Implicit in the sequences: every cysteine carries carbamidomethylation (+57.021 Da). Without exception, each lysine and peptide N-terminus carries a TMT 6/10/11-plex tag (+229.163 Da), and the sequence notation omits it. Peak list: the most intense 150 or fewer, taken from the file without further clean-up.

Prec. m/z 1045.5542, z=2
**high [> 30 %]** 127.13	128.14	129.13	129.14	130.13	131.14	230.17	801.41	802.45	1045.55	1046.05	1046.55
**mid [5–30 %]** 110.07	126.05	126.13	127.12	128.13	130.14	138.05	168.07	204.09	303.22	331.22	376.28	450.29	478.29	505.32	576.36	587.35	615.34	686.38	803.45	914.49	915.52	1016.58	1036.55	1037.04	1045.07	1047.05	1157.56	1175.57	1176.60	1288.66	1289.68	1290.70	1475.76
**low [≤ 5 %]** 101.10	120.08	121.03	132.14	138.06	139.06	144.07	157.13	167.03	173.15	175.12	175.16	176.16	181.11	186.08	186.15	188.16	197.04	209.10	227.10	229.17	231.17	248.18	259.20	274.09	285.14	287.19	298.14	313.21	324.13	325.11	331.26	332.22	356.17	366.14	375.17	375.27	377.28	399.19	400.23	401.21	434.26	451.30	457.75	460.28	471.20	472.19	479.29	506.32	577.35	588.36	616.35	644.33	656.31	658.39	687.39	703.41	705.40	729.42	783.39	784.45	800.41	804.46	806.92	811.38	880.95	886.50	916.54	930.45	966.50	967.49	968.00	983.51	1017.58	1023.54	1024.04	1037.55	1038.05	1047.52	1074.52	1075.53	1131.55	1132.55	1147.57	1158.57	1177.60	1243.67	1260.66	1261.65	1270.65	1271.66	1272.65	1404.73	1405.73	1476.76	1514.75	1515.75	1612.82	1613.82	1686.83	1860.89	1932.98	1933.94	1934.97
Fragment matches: 376.28 is y1 +K, 505.32 is y2 +E, 576.36 is y3 +A, 705.40 is y4 +E, 802.45 is y5 +P, 915.52 is y6 +L, 1016.58 is y7 +T, 1176.60 is y8 +C, 1289.68 is y9 +L, 1404.73 is y10 +D, 1475.76 is y11 +A, 1612.82 is y12 +H, 806.92 is y12++, 331.22 is b1 +T, 478.29 is b2 +F, 615.34 is b3 +H, 686.38 is b4 +A, 801.41 is b5 +D, 914.49 is b6 +L, 1074.52 is b7 +C, 1175.57 is b8 +T, 1288.66 is b9 +L, 1514.75 is b11 +PE, 687.39 is y4-H2O, 784.45 is y5-H2O, 460.28 is b2-H2O, 1157.56 is b8-H2O, 1270.65 is b9-H2O, 303.22 is a1, 450.29 is a2, 587.35 is a3, 658.39 is a4, 886.50 is a6, 1260.66 is a9, 1036.55 is parent-H2O++, 1045.55 is parent++, 181.11 is internal HA-CO, 209.10 is internal HA, 227.10 is internal PE, 285.14 is internal FH, 298.14 is internal PEA, 324.13 is internal HAD, 356.17 is internal FHA, 375.17 is internal LCT, 471.20 is internal FHAD, 110.07 is H immonium, 120.08 is F immonium, 230.17 is cleaved tag, 126.13 is tag reporter, 127.12 is tag reporter, 127.13 is tag reporter, 128.13 is tag reporter, 128.14 is tag reporter, 129.13 is tag reporter, 129.14 is tag reporter, 130.13 is tag reporter, 130.14 is tag reporter, 131.14 is tag reporter, 132.14 is tag reporter 13C, 231.17 is cleaved tag 13C, 332.22 is b1 13C, 377.28 is y1 13C, 451.30 is a2 13C, 479.29 is b2 13C, 506.32 is y2 13C, 616.35 is b3 13C, 803.45 is y5 13C, 804.46 is y5 13C2, 1017.58 is y7 13C, 1046.05 is parent++ 13C, 1046.55 is parent++ 13C2, 1047.05 is parent++ 13C3, 1075.53 is b7 13C, 1177.60 is y8 13C, 1261.65 is a9 13C, 1271.66 is b9-H2O 13C, 1272.65 is b9-H2O 13C2, 1290.70 is y9 13C, 1405.73 is y10 13C, 1476.76 is y11 13C, 1515.75 is b11 13C, 1613.82 is y12 13C
Putative IDs:
#1 TFHADLCTLPEAEK (confidence 0.99)
Modified residues: only the fixed ones; Elemental formula: C87[13C]8H150N20[15N]2O28S; Calculated mass: 2089.0920 Da; Error: +0.9 ppm; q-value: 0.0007; From protein: Albumin (ALB, P49822); Protein positions: 532-545; Precursor neutral mass: 2089.094 Da; Specificity: one end was not made by the enzyme; Residues whose order the peaks leave open: none

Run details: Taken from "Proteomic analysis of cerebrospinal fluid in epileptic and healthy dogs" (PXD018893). The sample originates from Canis lupus familiaris. Recorded for this sample: material: cerebrospinal fluid. Proteolytic enzyme: trypsin. The data come from Q Exactive Plus.